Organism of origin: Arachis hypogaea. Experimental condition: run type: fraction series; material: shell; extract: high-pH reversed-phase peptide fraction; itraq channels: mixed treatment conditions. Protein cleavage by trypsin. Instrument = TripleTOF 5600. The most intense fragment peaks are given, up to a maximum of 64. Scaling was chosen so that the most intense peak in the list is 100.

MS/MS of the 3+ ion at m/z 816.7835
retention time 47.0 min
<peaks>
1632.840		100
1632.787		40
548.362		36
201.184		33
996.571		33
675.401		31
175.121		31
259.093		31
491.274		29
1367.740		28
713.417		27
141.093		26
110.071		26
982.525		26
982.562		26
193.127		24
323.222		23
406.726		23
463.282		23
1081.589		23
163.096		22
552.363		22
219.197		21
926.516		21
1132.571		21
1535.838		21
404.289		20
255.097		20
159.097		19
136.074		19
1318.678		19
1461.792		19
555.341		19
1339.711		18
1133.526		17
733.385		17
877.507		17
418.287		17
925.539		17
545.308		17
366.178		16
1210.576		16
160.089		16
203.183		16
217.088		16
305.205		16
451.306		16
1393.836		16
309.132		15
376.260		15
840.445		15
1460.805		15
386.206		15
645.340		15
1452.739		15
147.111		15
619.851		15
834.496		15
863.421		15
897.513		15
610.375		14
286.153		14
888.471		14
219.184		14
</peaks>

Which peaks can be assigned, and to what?
y1 at 175.121, y7 at 713.417, y10 at 982.525, y11 at 1081.589, y13 at 1339.711, y14 at 1452.739, b2 at 491.274, b4 at 675.401, b5(2+) at 406.726, b6 at 925.539, b6(2+) at 463.282, b7 at 996.571, b8(2+) at 555.341, b9(2+) at 619.851, b10 at 1367.740, imm. H at 110.071

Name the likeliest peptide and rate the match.
[+304.2054]-ADALHLAIEEVGPDGSLIPAR
Probability correct: 99%

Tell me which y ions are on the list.
y1, y7, y10, y11, y13 and y14.

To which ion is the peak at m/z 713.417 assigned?
It is y7 at m/z 713.417: the last 7 residues (GSLIPAR), charge 1+.

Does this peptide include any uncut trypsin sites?
None were missed.